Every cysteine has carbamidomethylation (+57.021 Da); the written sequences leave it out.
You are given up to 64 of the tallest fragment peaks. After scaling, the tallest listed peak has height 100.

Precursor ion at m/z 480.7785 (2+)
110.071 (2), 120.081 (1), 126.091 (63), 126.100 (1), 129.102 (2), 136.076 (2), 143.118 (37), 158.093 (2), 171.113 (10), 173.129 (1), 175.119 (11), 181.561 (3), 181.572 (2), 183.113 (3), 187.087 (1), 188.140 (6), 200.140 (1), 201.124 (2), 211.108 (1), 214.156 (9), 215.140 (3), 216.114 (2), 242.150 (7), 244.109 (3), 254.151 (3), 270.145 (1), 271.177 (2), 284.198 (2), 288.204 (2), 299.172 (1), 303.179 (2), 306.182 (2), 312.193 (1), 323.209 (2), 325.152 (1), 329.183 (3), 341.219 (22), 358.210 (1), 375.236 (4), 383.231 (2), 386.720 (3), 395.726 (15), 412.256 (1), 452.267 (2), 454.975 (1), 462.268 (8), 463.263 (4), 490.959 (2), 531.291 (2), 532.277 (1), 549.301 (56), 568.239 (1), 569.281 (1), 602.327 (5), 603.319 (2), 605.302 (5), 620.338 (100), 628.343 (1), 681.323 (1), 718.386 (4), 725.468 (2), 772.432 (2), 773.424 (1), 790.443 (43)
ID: GLK(ac)ASSSLR (prob. 99%)
Elemental formula: C40H73N13O14 | Bond coverage: 8 of 8 | Source protein: Phosphatidylinositol 4-kinase STT4 (STT4, P37297) | Position in protein: 6-14 | Observed mass: 959.542 Da
Peak labels: 126.091 imm(K(ac)-17), 143.118 a(2), 158.093 y(1)-17, 171.113 b(2), 173.129 int(SL-28), 175.119 y(1), 183.113 int(SL-18), 201.124 int(SL), 214.156 int(K(ac)A-28), 242.150 int(K(ac)A), 271.177 y(2)-17, 284.198 int(LK(ac)), 288.204 y(2), 323.209 b(3)-18, 329.183 int(K(ac)AS), 341.219 b(3), 358.210 y(3)-17, 375.236 y(3), 386.720 y(7)-18^2, 395.726 y(7)^2, 412.256 b(4), 452.267 y(8)^2, 462.268 y(4), 531.291 y(5)-18, 532.277 y(5)-17, 549.301 y(5), 602.327 y(6)-18, 620.338 y(6), 772.432 y(7)-18, 773.424 y(7)-17, 790.443 y(7)

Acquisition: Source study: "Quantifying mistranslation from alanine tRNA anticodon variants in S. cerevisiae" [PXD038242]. Organism of origin: Saccharomyces cerevisiae. Sample conditions: material: cells; medium: medium lacking leucine and uracil. The digest was prepared with trypsin. Precursors were fragmented using HCD; instrument: Orbitrap Eclipse.